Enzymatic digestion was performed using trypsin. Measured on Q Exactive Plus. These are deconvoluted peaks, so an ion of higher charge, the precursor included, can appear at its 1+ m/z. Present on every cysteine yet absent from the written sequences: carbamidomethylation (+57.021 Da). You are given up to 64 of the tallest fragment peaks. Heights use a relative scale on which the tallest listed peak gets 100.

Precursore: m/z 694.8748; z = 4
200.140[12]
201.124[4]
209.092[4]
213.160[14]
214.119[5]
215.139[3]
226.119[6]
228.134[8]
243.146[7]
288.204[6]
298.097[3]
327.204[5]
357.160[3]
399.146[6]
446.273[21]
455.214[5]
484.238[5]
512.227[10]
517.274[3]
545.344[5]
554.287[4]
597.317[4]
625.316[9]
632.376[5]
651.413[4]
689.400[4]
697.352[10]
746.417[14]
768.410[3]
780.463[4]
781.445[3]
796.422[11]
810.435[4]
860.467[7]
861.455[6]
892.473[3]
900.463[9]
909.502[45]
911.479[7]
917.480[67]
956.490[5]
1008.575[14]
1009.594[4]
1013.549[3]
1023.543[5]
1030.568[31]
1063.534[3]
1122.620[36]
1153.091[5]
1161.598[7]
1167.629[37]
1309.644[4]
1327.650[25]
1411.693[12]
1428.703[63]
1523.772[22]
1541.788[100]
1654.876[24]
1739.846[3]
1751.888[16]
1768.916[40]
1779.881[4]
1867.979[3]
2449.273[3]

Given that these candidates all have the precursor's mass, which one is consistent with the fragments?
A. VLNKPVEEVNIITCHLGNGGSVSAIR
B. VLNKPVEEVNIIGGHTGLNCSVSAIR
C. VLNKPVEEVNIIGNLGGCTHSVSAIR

Option A.

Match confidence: 0.99
Annotated peaks:
200.14  int LN-CO
213.16  b_2
214.12  int VN
215.14  int IT
228.13  int LN
243.15  int NK
288.20  y_2
298.10  int CH
327.20  b_3
399.15  int TCH
446.27  y_4
455.21  int PVEE
512.23  int ITCH
545.34  y_5
554.29  int PVEEV
632.38  y_6
651.41  b_6
689.40  y_7
746.42  y_8
780.46  b_7
796.42  b_14-H2O^2+
860.47  y_9
892.47  b_8-NH3
900.46  y_10-NH3
909.50  b_8
917.48  y_10
1008.58  b_9
1013.55  y_11-NH3
1030.57  y_11
1063.53  y_20^2+
1122.62  b_10
1153.09  y_22-NH3^2+
1161.60  y_22^2+
1167.63  y_12
1309.64  y_13-H2O
1327.65  y_13
1411.69  y_14-NH3
1428.70  y_14
1523.77  y_15-H2O
1541.79  y_15
1654.88  y_16
1751.89  y_17-NH3
1768.92  y_17
1867.98  y_18